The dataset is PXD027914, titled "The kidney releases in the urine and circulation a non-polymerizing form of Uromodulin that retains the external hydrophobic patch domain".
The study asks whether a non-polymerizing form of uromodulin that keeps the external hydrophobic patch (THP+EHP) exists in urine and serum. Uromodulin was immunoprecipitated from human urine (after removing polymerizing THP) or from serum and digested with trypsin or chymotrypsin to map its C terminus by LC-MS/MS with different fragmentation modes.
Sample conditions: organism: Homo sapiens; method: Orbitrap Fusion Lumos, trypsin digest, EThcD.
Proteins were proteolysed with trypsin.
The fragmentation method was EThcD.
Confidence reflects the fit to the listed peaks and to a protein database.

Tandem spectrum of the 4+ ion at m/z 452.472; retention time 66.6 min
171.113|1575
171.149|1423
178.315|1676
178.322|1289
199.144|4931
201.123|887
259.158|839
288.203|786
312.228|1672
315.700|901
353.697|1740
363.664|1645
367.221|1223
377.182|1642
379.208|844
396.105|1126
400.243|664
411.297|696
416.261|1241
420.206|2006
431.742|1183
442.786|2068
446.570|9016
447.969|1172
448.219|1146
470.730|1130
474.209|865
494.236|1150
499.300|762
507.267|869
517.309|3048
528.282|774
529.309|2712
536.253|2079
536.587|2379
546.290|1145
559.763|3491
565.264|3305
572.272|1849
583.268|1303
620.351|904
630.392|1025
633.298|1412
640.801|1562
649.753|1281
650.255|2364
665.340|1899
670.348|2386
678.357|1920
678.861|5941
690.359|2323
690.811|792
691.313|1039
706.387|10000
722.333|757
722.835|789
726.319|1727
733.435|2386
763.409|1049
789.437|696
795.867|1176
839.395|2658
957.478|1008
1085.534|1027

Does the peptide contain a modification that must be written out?
No modifications to list.

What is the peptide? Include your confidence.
{"LSFYHQGMHFDTPVK": "99%"}

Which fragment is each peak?
201.123	b2
447.969	parent-H2O++++
448.219	parent-NH3++++
474.209	b8-NH3++
528.282	c4
536.253	y13+++
536.587	y13+++ isotope
559.763	c9++
565.264	y14+++
572.272	z10++
633.298	c10++
640.801	z11++
665.340	c5
690.359	z6
690.811	c11++
691.313	c11++ isotope
722.333	z12++
722.835	z12++ isotope
795.867	z13++
839.395	c14++
Likely co-fragmented peptide: AVLLQFGR, 2+, precursor 452.28. Ions: b2 171.113, y3 379.208, y4 507.267, y5 620.351, y6 733.435